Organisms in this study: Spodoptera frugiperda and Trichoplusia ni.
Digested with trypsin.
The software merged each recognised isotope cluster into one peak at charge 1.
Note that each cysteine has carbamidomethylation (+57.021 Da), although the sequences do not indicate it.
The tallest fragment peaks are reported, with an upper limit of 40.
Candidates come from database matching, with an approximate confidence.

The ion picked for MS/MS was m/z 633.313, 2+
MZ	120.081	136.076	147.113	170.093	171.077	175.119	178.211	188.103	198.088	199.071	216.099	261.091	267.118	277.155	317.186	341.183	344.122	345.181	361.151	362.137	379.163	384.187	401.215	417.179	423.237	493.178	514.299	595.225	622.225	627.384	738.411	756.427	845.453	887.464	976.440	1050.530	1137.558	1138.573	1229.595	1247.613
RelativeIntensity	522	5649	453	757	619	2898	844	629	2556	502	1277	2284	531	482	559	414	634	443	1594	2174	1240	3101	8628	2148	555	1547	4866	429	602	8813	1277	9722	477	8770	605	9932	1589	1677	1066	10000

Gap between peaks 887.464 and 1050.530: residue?
Difference 163.066, in line with tyrosine (Y) (residue mass 163.063).

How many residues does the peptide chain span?
10 amino acid residues.

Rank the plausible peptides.
  QSYMELLPER: confident, 99%

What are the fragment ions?
136.076 -> imm(Y), 175.119 -> y1, 188.103 -> a2, 198.088 -> b2-H2O, 199.071 -> b2-NH3, 216.099 -> b2, 261.091 -> internal ME, 361.151 -> b3-H2O, 362.137 -> b3-NH3, 379.163 -> b3, 384.187 -> y3-NH3, 401.215 -> y3, 493.178 -> b4-NH3, 514.299 -> y4, 622.225 -> b5-NH3, 627.384 -> y5, 738.411 -> y6-H2O, 756.427 -> y6, 887.464 -> y7, 1050.530 -> y8, 1137.558 -> y9

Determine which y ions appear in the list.
y1, y3, y4, y5, y6, y7, y8 and y9.

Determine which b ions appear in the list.
b2 and b3.

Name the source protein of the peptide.
Uncharacterized protein LOC118269193 isoform X1 (LOC118269193, A0A9R0D4M7, Spodoptera frugiperda), residues 209 to 218 (not unique: other genes encoding it, 2).